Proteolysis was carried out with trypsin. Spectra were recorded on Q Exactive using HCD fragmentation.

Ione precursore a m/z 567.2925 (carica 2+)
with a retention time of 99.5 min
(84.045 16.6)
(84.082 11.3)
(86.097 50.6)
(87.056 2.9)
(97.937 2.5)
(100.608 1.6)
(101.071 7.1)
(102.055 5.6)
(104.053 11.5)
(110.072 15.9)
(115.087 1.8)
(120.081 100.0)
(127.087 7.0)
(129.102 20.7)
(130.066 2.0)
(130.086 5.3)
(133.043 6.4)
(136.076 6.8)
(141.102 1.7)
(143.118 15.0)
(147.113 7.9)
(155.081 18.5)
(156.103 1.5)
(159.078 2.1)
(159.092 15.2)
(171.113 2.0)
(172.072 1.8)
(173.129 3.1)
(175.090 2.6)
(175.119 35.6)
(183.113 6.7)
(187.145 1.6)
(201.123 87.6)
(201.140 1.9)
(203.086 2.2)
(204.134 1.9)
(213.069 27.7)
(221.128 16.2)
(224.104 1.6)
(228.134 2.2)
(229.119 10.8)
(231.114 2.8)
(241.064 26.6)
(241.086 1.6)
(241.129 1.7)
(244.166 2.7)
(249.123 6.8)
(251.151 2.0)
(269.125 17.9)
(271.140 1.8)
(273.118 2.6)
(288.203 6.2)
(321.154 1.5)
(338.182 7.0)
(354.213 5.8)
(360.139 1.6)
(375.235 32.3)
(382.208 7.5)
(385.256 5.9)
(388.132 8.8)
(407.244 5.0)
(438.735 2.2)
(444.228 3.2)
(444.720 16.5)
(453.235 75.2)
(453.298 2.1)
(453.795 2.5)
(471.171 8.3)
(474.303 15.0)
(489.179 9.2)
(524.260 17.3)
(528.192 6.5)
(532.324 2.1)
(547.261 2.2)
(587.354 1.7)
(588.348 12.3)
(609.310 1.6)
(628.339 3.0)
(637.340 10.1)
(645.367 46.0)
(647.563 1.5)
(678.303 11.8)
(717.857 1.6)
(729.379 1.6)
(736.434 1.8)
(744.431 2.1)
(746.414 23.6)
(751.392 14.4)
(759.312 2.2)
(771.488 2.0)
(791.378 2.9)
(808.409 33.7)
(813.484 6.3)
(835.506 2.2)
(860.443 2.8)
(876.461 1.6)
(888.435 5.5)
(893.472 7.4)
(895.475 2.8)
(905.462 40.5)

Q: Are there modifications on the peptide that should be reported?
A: No, none.

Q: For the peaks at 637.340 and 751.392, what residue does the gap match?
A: The distance between the peaks is 114.052, which fits the residue mass of asparagine (N), 114.043.

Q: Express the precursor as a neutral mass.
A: The neutral mass is 1132.570 Da, from (m/z − 1.00728) × 2.

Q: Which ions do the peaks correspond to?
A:
175.119 y1 +R
338.182 y2 +Y
524.260 y3 +W
637.340 y4 +L
751.392 y5 +N
808.409 y6 +G
905.462 y7 +P
453.235 y7++
229.119 b2 +DL
321.154 y2-NH3
791.378 y6-NH3
888.435 y7-NH3
444.720 y7-NH3++
201.123 a2
269.125 int PGN
382.208 int LPGN
86.097 imm L/I
87.056 imm N
136.076 imm Y
159.092 imm W

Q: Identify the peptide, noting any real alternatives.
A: DLPGNLWYR 0.99

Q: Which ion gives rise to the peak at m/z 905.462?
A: m/z 905.462: y7, the last 7 residues (PGNLWYR), charge 1+.